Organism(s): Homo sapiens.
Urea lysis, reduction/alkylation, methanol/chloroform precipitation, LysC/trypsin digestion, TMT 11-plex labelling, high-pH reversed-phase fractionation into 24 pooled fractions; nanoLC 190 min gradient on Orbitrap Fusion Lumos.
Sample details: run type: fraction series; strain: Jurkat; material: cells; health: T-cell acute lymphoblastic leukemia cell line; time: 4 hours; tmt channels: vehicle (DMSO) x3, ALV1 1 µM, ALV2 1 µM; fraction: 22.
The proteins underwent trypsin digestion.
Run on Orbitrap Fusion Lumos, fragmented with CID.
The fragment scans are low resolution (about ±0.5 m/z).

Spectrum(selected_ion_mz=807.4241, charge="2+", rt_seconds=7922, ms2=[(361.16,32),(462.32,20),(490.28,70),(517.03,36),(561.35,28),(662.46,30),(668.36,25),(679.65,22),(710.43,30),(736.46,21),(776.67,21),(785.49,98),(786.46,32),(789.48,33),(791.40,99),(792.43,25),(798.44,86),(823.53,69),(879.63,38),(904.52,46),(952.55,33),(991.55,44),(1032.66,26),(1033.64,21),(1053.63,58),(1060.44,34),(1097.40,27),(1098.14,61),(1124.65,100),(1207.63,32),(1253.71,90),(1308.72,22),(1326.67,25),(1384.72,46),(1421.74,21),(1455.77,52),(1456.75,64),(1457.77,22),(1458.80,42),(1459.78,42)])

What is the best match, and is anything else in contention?
(+229.16)-MEATELSSFTIR, 0.99

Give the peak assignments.
  361.16 b1
  462.32 a2
  490.28 b2
  561.35 b3
  662.46 b4
  710.43 y6
  791.40 b5
  792.43 b5+i
  798.44 precursor-18(2+)
  823.53 y7
  904.52 b6
  952.55 y8
  991.55 b7
  1053.63 y9
  1124.65 y10
  1207.63 b9-18
  1253.71 y11
  1308.72 b10-18
  1326.67 b10
  1421.74 b11-18

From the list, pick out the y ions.
y6, y7, y8, y9, y10 and y11.

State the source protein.
Transmembrane protein PVRIG (PVRIG, Q6DKI7), residues 50 to 61.